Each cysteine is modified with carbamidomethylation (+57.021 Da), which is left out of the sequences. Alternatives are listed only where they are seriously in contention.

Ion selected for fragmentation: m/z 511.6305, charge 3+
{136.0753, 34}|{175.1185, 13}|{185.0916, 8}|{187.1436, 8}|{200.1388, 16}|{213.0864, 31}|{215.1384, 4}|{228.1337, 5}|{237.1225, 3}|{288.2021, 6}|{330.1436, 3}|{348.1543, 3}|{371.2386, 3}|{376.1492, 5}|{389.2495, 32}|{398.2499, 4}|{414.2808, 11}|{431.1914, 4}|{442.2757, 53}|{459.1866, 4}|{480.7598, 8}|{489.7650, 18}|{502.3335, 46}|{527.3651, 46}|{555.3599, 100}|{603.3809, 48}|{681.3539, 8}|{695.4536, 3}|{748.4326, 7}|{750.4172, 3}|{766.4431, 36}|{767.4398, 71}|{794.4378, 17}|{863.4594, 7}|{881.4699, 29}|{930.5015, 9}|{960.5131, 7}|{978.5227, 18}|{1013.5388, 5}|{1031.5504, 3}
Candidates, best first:
  RLTALPDYTLTLR (99%)
Elemental formula: C69H117N19O20
Mass error: -1.7 ppm
Measured neutral mass: 1531.870 Da
Interpreted peaks: {"y1+": 175.12, "y2+": 288.20, "y3+": 389.25, "y4+": 502.33, "y5+": 603.38, "y6+": 766.44, "y7+": 881.47, "y8+": 978.52, "y8++": 489.77, "b3+": 371.24, "b4+": 442.28, "b5+": 555.36, "b7+": 767.44, "b8+": 930.50, "b9+": 1031.55, "y6-H2O+": 748.43, "y7-H2O+": 863.46, "y8-H2O+": 960.51, "y8-H2O++": 480.76, "b7-NH3+": 750.42, "b9-H2O+": 1013.54, "a4+": 414.28, "a5+": 527.37, "internal PD-CO": 185.09, "internal LT-CO": 187.14, "internal PD": 213.09, "internal LT": 215.14, "internal PDY": 376.15, "Y immonium": 136.08}

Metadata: Species: Homo sapiens. MS2 fragmentation method: HCD.